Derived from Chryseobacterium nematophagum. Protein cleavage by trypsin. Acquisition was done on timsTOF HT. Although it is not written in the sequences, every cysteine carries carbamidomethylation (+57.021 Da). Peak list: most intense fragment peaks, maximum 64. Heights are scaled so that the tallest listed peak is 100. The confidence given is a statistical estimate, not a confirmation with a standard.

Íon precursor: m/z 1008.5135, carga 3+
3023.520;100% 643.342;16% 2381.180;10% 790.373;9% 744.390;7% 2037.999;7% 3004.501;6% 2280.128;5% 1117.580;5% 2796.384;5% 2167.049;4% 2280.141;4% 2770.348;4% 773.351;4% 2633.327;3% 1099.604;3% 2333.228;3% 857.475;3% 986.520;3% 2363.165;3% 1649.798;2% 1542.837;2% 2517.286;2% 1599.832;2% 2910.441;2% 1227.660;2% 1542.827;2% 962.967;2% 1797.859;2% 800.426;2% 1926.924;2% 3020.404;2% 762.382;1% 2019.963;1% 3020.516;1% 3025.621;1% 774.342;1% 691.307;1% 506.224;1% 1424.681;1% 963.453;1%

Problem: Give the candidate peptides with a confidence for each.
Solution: INYDANVPTDHLAGPAFQIQ(deam)ITPPSTNK (99%)

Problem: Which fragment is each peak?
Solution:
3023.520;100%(precursor) 643.342;16%(y6) 2381.180;10%(b22) 790.373;9%(b7) 744.390;7%(y7) 2037.999;7%(b19) 3004.501;6%(?) 2280.128;5%(b21) 1117.580;5%(y21++) 2796.384;5%(y26) 2167.049;4%(b20) 2280.141;4%(?) 2770.348;4%(?) 773.351;4%(b7-NH3) 2633.327;3%(y25) 1099.604;3%(y10) 2333.228;3%(y22) 857.475;3%(y8) 986.520;3%(y9) 2363.165;3%(b22-H2O) 1649.798;2%(b16) 1542.837;2%(?) 2517.286;2%(?) 1599.832;2%(y15) 2910.441;2%(y27) 1227.660;2%(y11) 1542.827;2%(y14) 962.967;2%(b18++) 1797.859;2%(?) 800.426;2%(y15++) 1926.924;2%(?) 3020.404;2%(?) 762.382;1%(a7) 2019.963;1%(?) 3020.516;1%(?) 3025.621;1%(?) 774.342;1%(?) 691.307;1%(b6) 506.224;1%(b4) 1424.681;1%(b13) 963.453;1%(?)

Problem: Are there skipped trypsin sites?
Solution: No missed sites.

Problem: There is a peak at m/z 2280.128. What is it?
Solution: You are looking at b21 at m/z 2280.128, which corresponds to the first 21 residues (INYDANVPTDHLAGPAFQIQI), charge 1+.

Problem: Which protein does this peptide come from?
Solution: GEVED domain-containing protein (D1631_15790, A0A3M7TI95), residues 2226 to 2253 (shared; other genes: 1).

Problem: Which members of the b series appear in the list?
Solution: b4, b6, b7, b13, b16, b18, b19, b20, b21 and b22.